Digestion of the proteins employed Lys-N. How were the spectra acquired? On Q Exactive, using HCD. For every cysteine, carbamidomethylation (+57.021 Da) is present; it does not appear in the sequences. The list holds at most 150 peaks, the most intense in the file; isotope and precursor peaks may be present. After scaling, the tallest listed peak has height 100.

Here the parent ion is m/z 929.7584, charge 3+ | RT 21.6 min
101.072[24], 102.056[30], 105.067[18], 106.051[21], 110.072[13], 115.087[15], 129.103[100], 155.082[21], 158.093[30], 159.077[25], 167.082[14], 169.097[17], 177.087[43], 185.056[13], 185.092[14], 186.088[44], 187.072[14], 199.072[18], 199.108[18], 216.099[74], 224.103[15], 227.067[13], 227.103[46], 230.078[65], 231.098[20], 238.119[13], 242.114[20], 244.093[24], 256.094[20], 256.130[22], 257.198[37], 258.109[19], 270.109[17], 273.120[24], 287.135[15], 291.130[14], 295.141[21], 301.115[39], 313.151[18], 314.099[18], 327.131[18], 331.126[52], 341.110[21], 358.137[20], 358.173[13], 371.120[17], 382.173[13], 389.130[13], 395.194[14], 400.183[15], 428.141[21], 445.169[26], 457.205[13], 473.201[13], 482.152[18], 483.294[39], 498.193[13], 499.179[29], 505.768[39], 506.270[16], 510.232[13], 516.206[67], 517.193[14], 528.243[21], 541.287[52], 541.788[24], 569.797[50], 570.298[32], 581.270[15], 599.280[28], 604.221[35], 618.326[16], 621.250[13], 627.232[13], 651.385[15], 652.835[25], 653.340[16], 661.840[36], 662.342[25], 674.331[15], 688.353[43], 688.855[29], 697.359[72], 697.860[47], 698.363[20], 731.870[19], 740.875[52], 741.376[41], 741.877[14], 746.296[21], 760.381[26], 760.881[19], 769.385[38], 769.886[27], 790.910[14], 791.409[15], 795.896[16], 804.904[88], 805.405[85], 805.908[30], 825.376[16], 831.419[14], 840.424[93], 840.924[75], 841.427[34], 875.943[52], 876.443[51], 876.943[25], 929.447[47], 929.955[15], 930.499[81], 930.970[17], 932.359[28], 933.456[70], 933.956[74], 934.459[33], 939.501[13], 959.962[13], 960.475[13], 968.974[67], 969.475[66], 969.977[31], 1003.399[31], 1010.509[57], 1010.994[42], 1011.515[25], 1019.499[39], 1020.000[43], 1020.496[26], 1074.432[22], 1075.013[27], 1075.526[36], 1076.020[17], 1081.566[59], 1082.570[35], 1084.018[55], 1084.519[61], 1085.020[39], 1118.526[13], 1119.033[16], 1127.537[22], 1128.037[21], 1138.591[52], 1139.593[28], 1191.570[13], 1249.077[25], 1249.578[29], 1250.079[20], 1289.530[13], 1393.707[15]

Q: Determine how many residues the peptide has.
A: Length: 31 residues.

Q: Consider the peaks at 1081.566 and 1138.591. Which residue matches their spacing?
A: Between the peaks lies a gap of 57.025, matching glycine (G), for which the residue mass is 57.021.

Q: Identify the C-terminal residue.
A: Serine (S).

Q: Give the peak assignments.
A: y1+ +S at 106.051; y2+ +A at 177.087; y3+ +N at 291.130; y6+ +SQD at 621.250; b2+ +KK at 257.198; b2++ at 129.103; b4+ +PE at 483.294; b6+ +PA at 651.385; b11++ at 505.768; b12+ +A at 1081.566; b12++ at 541.287; b13+ +G at 1138.591; b13++ at 569.797; b14++ +P at 618.326; b15++ +S at 661.840; b16+ +A at 1393.707; b16++ at 697.359; b17++ +S at 740.875; b18++ +G at 769.385; b19++ +A at 804.904; b20++ +A at 840.424; b21++ +A at 875.943; b22++ +D at 933.456; b23++ +A at 968.974; b24++ +T at 1019.499; b25++ +E at 1084.018; b26++ +S at 1127.537; b27++ +Q at 1191.570; b28++ +D at 1249.077; y2-H2O+ at 159.077; y3-H2O+ at 273.120; y4-NH3+ at 389.130; y5-H2O+ at 516.206; y5-NH3+ at 517.193; y6-NH3+ at 604.221; y14-H2O+ at 1289.530; b15-H2O++ at 652.835; b16-H2O++ at 688.353; b17-H2O++ at 731.870; b18-H2O++ at 760.381; b19-H2O++ at 795.896; b20-H2O++ at 831.419; b23-H2O++ at 959.962; b24-NH3++ at 1010.994; b25-H2O++ at 1075.013; b26-H2O++ at 1118.526; internal-GP at 155.082; internal-NA-CO at 158.093; internal-PS-H2O at 167.082; internal-PA at 169.097; internal-PS at 185.092; internal-NA at 186.088; internal-AD at 187.072; internal-PE-CO at 199.108; internal-SQ at 216.099; internal-GPS-H2O at 224.103; internal-PE at 227.103; internal-DN at 230.078; internal-TE at 231.098; internal-PAS-H2O at 238.119; internal-GPS at 242.114; internal-QD at 244.093; internal-PAS at 256.130; internal-AAD at 258.109; internal-SGAA at 287.135; internal-DNA at 301.115; internal-PASG at 313.151; internal-SQD at 331.126; internal-QDN at 358.137; internal-PEPA at 395.194; internal-PASGS at 400.183; internal-SQDN at 445.169; internal-PASGSG at 457.205; imm Q at 101.072; imm E at 102.056; b11++ 13C at 506.270; b12++ 13C at 541.788; b13++ 13C at 570.298; b15-H2O++ 13C at 653.340; b15++ 13C at 662.342; b16-H2O++ 13C at 688.855; b16++ 13C at 697.860; b16++ 13C2 at 698.363; b17++ 13C at 741.376; b17++ 13C2 at 741.877; b18-H2O++ 13C at 760.881; b18++ 13C at 769.886; b19++ 13C at 805.405; b19++ 13C2 at 805.908; b20++ 13C at 840.924; b20++ 13C2 at 841.427; b21++ 13C at 876.443; b21++ 13C2 at 876.943; b22++ 13C at 933.956; b22++ 13C2 at 934.459; b23++ 13C at 969.475; b23++ 13C2 at 969.977; b24++ 13C at 1020.000; b24++ 13C2 at 1020.496; b12+ 13C at 1082.570; b25++ 13C at 1084.519; b25++ 13C2 at 1085.020; b26-H2O++ 13C at 1119.033; b26++ 13C at 1128.037; b13+ 13C at 1139.593; b28++ 13C at 1249.578; b28++ 13C2 at 1250.079

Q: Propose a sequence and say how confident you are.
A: KKPEPASGSGAAGPSASGAAADATESQDNAS
Estimated probability: 99%
Lower-ranked matches: -